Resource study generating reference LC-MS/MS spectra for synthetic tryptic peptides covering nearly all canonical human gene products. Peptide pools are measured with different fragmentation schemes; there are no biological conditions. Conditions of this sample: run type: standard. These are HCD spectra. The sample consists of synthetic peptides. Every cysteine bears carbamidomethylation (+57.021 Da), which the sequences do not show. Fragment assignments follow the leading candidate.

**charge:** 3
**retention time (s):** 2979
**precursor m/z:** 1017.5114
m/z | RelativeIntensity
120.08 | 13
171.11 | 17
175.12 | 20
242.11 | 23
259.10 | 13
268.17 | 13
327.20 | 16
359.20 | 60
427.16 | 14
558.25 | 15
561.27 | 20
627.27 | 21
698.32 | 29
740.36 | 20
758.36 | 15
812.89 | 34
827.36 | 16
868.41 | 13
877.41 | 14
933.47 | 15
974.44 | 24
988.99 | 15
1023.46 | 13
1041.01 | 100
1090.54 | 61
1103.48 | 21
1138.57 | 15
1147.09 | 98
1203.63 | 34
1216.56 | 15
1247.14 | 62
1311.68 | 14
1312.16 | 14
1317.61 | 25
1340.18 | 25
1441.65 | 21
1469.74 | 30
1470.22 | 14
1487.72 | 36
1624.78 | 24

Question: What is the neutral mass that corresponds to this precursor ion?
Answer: A neutral mass of 3049.512 Da follows from (m/z − 1.00728) × 3.

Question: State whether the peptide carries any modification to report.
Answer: No.

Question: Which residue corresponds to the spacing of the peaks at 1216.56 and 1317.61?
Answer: Peak-to-peak difference 101.05; matches threonine (T), residue mass 101.05.

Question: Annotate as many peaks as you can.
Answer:
ion	m/z
imm F	120.08
b2+	171.11
y1+	175.12
int(GGGS)	259.10
y3+	359.20
int(HSDS)	427.16
b7+	558.25
y5+	561.27
b8-H2O+	627.27
y6+	698.32
b9-H2O+	740.36
y14++	812.89
y7+	827.36
y15-NH3++	868.41
y16++	933.47
y8+	974.44
y17-NH3++	988.99
y18++	1041.01
y19++	1090.54
y9+	1103.48
y20-NH3++	1138.57
y20++	1147.09
y21++	1203.63
y10+	1216.56
y22++	1247.14
y23++	1311.68
y11+	1317.61
y24++	1340.18
y13+	1487.72
y14+	1624.78

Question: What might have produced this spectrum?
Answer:
1. LGGGSGESILVSQLQHGLTLEFEHSDSPR 99%

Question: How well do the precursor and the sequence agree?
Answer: Since the calculated m/z is 1017.5108, the error works out to +0.6 ppm.

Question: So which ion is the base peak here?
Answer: The signal at m/z 1041.01 corresponds to y18++, namely the last 18 residues (SQLQHGLTLEFEHSDSPR), charge 2+.